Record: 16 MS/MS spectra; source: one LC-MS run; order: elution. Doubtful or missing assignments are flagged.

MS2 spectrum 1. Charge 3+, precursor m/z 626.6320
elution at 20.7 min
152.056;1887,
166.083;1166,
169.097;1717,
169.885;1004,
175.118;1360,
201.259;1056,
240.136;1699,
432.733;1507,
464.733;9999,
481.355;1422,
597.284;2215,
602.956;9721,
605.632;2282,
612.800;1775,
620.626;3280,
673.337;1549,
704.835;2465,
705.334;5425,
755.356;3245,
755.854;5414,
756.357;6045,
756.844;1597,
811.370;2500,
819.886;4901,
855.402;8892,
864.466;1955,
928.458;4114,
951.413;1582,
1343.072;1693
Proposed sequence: APAQTGQ[+0.9840]ASHPPM[+15.9949]TPVDR (0.60) or APAQ[+0.9840]TGQASHPPM[+15.9949]TPVDR (0.10)
Assigned peaks, taking the likeliest candidate:
y1 175.118
y8 928.458
y8^2+ 464.733
y13^2+ 705.334
y14^2+ 755.854
y15^2+ 819.886
y16^2+ 855.402
y17^3+ 602.956
b2 169.097
b3 240.136
y8-CH4SO 864.466
y8-CH4SO^2+ 432.733
y15-NH3^2+ 811.370
precursor-H2O^3+ 620.626
y14^2+ isotope 756.357

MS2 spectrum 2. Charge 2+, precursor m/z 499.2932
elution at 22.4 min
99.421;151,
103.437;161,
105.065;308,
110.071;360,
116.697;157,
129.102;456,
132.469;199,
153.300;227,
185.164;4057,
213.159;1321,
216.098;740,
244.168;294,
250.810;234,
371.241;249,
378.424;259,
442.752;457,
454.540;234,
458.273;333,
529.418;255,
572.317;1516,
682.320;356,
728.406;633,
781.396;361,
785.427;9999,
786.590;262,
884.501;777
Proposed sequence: LVGGVNSPVR (0.99)
Modifications: none
Molecular formula: C43H76N14O13
Precursor mass error: +0.2 ppm
Share of listed intensity explained: 79%
Assigned peaks:
y3 371.241
y4 458.273
y5 572.317
y7 728.406
y8 785.427
y9 884.501
y9^2+ 442.752
b2 213.159
a2 185.164

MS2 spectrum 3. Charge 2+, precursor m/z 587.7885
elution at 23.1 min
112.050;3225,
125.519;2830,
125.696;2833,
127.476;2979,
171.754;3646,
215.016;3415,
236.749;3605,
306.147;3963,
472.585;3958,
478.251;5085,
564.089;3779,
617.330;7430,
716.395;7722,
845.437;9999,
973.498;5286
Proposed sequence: SNQEVDDIVR (0.90)
Modifications: none
Molecular formula: C47H79N15O20
Precursor mass error: -0.1 ppm
Share of listed intensity explained: 51%
Assigned peaks:
y5 617.330
y6 716.395
y7 845.437
y8 973.498
y8-H2O^2+ 478.251

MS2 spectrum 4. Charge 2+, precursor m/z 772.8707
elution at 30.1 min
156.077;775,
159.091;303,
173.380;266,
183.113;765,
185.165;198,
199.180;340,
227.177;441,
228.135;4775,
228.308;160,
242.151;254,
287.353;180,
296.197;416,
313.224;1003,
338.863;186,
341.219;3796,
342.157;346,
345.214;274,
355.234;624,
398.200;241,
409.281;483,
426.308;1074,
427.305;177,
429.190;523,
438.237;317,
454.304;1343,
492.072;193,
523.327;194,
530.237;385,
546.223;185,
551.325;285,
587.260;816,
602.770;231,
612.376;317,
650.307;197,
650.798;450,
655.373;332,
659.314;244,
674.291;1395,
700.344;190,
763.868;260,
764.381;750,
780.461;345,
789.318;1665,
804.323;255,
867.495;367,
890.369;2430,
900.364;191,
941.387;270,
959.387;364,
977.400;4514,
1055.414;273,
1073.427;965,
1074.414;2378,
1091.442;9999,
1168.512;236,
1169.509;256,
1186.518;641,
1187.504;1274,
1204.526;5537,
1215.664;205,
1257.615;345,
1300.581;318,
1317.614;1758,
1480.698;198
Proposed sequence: no confident match

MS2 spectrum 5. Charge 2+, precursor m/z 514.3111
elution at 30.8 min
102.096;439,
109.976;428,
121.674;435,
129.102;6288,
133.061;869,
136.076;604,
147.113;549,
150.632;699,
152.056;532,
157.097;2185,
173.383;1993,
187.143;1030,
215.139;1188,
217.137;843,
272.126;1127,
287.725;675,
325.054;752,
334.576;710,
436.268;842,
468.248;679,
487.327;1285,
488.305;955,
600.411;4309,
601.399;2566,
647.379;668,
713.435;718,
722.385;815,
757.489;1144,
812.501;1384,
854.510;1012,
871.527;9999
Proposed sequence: GVN[+0.9840]GVLVQLK (0.90) or GVNGVLVQ[+0.9840]LK (0.05)
Modifications: deamidation on N3
Molecular formula: C46H82N12O14
Precursor mass error: +0.3 ppm
Share of listed intensity explained: 58%
Assigned peaks, taking the likeliest candidate:
y1 147.113
y4 487.327
y5 600.411
y8 871.527
y8^2+ 436.268
b2 157.097
b3 272.126
y8-NH3 854.510
a2 129.102

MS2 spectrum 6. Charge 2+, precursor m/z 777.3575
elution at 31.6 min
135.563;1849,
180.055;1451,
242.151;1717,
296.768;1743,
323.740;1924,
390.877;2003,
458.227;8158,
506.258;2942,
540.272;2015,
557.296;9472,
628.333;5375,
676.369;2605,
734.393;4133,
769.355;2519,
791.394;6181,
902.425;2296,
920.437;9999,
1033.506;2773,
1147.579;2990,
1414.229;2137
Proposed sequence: FDGSNLEDAVETTR (0.90)
Modifications: none
Molecular formula: C64H100N18O27
Precursor mass error: -0.1 ppm
Share of listed intensity explained: 40%
Assigned peaks:
y4 506.258
y6 676.369
y7 791.394
y8 920.437
y9 1033.506
y10 1147.579
y8-H2O 902.425

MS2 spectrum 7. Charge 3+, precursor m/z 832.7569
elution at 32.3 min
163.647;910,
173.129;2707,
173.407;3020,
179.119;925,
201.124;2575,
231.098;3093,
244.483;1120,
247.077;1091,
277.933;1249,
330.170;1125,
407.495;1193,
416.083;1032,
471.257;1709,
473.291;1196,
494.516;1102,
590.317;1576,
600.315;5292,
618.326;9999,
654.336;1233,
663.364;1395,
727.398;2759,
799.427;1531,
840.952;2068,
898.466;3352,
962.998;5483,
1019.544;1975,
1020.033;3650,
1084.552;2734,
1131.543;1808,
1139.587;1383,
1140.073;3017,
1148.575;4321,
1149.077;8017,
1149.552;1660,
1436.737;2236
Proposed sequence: TVEQ[+0.9840]LEDNLGAGGLHLSKDETIR (0.90)
Modifications: deamidation on Q4
Molecular formula: C105H174N30O40
Precursor mass error: -0.6 ppm
Share of listed intensity explained: 47%
Assigned peaks:
y12^2+ 663.364
y14^2+ 727.398
y16^2+ 840.952
y17^2+ 898.466
y18^2+ 962.998
y19^2+ 1019.544
y21^2+ 1148.575
b2 201.124
b3 330.170
y14-NH3 1436.737
y21-H2O^2+ 1139.587
y21-NH3^2+ 1140.073
a2 173.129
y21^2+ isotope 1149.077

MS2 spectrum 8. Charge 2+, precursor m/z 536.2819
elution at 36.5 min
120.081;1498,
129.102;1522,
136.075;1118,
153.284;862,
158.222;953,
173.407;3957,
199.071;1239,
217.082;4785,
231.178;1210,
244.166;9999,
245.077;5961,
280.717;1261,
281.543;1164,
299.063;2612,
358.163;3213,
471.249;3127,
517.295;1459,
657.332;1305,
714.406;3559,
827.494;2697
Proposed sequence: DELDELIPK (0.70)
Assigned peaks:
y2 244.166
y6 714.406
y7 827.494
b2 245.077
b3 358.163
y1-H2O 129.102
a2 217.082
int. LDEL 471.249

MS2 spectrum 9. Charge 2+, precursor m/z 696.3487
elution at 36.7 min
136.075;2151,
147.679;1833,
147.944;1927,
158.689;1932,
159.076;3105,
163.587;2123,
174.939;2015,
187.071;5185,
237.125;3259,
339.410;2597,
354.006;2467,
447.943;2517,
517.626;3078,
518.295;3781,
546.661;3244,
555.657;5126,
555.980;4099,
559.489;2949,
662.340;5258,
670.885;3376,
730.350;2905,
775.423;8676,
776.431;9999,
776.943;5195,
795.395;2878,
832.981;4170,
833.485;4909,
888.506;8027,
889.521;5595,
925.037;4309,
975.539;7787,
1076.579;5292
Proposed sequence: GEETSLIESLEGK (0.99)
Modifications: none
Molecular formula: C58H98N14O25
Precursor mass error: +0.1 ppm
Share of listed intensity explained: 35%
Assigned peaks:
y6 662.340
y7 775.423
y8 888.506
y9 975.539
y10 1076.579
b2 187.071
b7 730.350
a2 159.076

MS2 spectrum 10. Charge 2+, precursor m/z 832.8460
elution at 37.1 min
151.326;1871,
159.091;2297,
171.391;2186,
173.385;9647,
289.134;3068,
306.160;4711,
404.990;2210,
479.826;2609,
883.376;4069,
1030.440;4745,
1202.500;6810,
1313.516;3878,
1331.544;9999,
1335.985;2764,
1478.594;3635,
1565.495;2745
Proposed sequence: WFEGN[+0.9840]FSDYEVDR (0.90)
Modifications: deamidation on N5
Molecular formula: C76H97N17O26
Precursor mass error: -1.0 ppm
Share of listed intensity explained: 60%
Assigned peaks:
y7 883.376
y8 1030.440
y10 1202.500
y11 1331.544
y12 1478.594
y11-H2O 1313.516
a2 306.160
W immonium 159.091

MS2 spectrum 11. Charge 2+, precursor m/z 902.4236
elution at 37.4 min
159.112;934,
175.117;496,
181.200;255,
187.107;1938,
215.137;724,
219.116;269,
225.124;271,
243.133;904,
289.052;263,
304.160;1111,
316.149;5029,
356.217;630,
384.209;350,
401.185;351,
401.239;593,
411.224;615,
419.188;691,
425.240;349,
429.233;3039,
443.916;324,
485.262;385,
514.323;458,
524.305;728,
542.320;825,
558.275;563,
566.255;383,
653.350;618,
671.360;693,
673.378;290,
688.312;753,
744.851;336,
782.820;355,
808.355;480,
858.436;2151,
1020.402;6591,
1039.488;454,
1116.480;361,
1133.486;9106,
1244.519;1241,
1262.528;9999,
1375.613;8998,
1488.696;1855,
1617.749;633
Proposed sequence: SVEILELN[-17.0265]DQNFDER (0.70)
Assigned peaks:
y1 175.117
y2 304.160
y3 419.188
y4 566.255
y6 808.355
y8 1020.402
y9 1133.486
y10 1262.528
y11 1375.613
y11^2+ 688.312
y12 1488.696
y12^2+ 744.851
y13 1617.749
b2 187.107
b3 316.149
b4 429.233
b5 542.320
b6 671.360
y10-H2O 1244.519
b4-H2O 411.224
b5-H2O 524.305
b6-H2O 653.350
a2 159.112
a4 401.239
a5 514.323
int. EI-CO 215.137
int. EI-H2O 225.124
int. EI 243.133
int. EIL 356.217
int. EILE 485.262

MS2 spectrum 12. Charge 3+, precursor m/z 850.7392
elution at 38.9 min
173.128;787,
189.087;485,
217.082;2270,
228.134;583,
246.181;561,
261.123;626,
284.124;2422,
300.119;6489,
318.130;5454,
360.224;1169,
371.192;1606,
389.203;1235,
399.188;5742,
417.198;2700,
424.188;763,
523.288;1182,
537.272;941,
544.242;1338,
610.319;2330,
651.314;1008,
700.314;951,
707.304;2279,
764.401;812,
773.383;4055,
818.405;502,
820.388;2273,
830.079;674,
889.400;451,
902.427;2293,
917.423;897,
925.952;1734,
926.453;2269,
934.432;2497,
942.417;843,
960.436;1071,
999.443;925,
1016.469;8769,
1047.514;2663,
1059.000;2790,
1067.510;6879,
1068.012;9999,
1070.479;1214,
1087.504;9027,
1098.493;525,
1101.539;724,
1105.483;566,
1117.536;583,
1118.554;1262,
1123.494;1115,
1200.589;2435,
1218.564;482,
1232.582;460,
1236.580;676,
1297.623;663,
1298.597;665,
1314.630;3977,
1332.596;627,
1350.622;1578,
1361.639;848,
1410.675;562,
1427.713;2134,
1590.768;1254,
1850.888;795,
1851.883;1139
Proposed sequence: TDTVPADPYYLNLANEYSYNVK (0.99)
Modifications: none
Molecular formula: C116H168N26O39
Precursor mass error: -0.2 ppm
Share of listed intensity explained: 85%
Assigned peaks:
y2 246.181
y3 360.224
y4 523.288
y5 610.319
y6 773.383
y7 902.427
y8 1016.469
y9 1087.504
y10 1200.589
y11 1314.630
y12 1427.713
y13 1590.768
y15 1850.888
y15^2+ 925.952
y18^2+ 1067.510
b2 217.082
b3 318.130
b4 417.198
b7 700.314
b9 960.436
b10 1123.494
b11 1236.580
b12 1350.622
y8-NH3 999.443
y9-NH3 1070.479
y18-NH3^2+ 1059.000
b3-H2O 300.119
b4-H2O 399.188
b9-H2O 942.417
b10-H2O 1105.483
b11-H2O 1218.564
a2 189.087
a4 389.203
int. LN 228.134
int. PY 261.123
int. PAD 284.124
int. PYY 424.188
int. PYYL 537.272
int. PADPY 544.242
int. PYYLN 651.314
int. PADPYY 707.304
int. PYYLNL 764.401
y15^2+ isotope 926.453
y18^2+ isotope 1068.012
y15 isotope 1851.883

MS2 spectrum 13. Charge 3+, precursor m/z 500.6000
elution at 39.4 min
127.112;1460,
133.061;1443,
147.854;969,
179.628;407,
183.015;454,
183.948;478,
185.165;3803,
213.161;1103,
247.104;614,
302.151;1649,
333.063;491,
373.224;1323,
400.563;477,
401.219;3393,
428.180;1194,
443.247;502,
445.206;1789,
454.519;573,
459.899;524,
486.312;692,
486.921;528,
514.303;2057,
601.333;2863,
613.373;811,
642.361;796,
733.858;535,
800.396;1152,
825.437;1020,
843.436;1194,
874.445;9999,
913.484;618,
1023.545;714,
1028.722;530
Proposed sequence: VIPGFVIQGGSPTNN (0.90)
Modifications: none
Molecular formula: C67H106N18O21
Precursor mass error: +0.1 ppm
Share of listed intensity explained: 42%
Assigned peaks:
y1 133.061
y2 247.104
y4 445.206
b2 213.161
b5 514.303
b6 613.373
y4-NH3 428.180
a2 185.165
a5 486.312
int. PGF 302.151
int. PGFV 401.219
int. PGFVIQ 642.361

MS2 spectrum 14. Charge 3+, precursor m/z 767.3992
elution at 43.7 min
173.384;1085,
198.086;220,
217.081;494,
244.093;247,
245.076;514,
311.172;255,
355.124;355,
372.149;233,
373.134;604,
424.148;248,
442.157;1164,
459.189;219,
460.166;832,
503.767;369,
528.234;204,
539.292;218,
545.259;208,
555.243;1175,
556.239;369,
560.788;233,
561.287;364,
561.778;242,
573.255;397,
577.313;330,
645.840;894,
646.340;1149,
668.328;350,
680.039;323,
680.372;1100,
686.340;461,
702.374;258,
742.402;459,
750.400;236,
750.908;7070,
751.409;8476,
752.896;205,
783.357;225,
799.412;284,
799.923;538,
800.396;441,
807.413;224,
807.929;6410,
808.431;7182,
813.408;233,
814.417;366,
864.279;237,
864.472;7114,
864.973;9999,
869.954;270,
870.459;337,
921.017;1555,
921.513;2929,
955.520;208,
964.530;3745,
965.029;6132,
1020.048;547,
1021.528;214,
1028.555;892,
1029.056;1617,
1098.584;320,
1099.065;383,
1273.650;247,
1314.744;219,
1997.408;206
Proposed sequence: N[+0.9840]EQSLLNPIGINC[+57.0215]IRPFGTR (0.65) or NEQ[+0.9840]SLLNPIGINC[+57.0215]IRPFGTR (0.35)
Assigned peaks, taking the likeliest candidate:
y5 577.313
y8^2+ 503.767
y9^2+ 560.788
y11^2+ 645.840
y12^2+ 702.374
y13^2+ 750.908
y14^2+ 807.929
y15^2+ 864.472
y16^2+ 921.017
y17^2+ 964.530
y18^2+ 1028.555
b2 245.076
b3 373.134
b4 460.166
b5 573.255
b6 686.340
y11-NH3 1273.650
y13-NH3^2+ 742.402
y14-NH3^2+ 799.412
y17-H2O^2+ 955.520
y18-NH3^2+ 1020.048
b3-H2O 355.124
b4-H2O 442.157
b5-H2O 555.243
b6-H2O 668.328
b7-NH3 783.357
a2 217.081
a5 545.259
y11^2+ isotope 646.340
y13^2+ isotope 751.409
y14^2+ isotope 808.431
y15^2+ isotope 864.973
y16^2+ isotope 921.513
y17^2+ isotope 965.029
y18^2+ isotope 1029.056

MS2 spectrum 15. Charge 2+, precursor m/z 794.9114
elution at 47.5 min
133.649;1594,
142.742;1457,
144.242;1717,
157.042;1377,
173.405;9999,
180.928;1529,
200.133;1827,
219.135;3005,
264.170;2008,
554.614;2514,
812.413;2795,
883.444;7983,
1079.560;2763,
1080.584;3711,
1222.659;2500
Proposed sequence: FLHDWLAPVFGSSL (0.90)
Modifications: none
Molecular formula: C78H109N17O19
Precursor mass error: -0.2 ppm
Share of listed intensity explained: 35%
Assigned peaks:
y2 219.135
b6 812.413
b7 883.444
b9 1079.560

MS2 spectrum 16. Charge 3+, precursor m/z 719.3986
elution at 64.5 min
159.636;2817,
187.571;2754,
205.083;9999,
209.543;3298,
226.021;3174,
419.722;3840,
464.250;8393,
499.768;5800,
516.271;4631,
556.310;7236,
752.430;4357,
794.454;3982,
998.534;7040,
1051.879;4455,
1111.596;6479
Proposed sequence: SALQNAASIAALLLTTEALVAD (0.60)
Assigned peaks:
y2 205.083
b11 998.534
b12 1111.596

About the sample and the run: The biological material was derived from Ferrimicrobium acidiphilum DSM 19497. Experimental condition: strain: DSM 19497; material: cells. Digestion: trypsin. Recorded with HCD fragmentation (instrument: Orbitrap Fusion).